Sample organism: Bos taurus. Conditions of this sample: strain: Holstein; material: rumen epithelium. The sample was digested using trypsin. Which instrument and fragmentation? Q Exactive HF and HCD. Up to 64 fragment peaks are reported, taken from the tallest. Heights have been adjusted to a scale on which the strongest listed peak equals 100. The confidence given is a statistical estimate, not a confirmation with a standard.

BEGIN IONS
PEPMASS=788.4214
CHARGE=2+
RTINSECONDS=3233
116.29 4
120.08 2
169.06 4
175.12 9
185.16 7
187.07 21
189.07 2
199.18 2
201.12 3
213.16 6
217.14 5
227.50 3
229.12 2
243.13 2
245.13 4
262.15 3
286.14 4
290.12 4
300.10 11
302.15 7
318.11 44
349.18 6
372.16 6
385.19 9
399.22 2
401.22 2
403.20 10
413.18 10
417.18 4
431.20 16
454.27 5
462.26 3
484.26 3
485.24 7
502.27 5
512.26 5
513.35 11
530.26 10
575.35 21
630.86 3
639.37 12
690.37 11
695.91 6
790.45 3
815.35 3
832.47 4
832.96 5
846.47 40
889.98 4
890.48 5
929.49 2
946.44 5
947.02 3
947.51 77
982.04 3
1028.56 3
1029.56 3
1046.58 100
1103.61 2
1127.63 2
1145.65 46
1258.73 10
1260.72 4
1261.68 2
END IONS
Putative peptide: EGMLVVTGVDLLSSR
Confidence in the match: almost certain, 99%
Modified residues: none
Monoisotopic mass: 1574.8338 Da
Precursor error: -3.5 ppm
Share of listed intensity explained: 80%
Bond coverage: 12 of 14
Assignments: y1 175.12, y2 262.15, y3 349.18, y4 462.26, y5 575.35, y6 690.37, y8 846.47, y9 947.51, y10 1046.58, y11 1145.65, y12 1258.73, b2 187.07, b3 318.11, b4 431.20, b5 530.26, y9-H2O 929.49, y10-H2O 1028.56, y10-NH3 1029.56, y11-H2O 1127.63, b2-H2O 169.06, b3-H2O 300.10, b4-H2O 413.18, b5-H2O 512.26, a3 290.12, a4 403.20, a5 502.27, int(LV-CO) 185.16, int(GM) 189.07, int(VT) 201.12, int(LV) 213.16, int(ML-CO) 217.14, int(ML) 245.13, int(GML) 302.15, int(GMLV) 401.22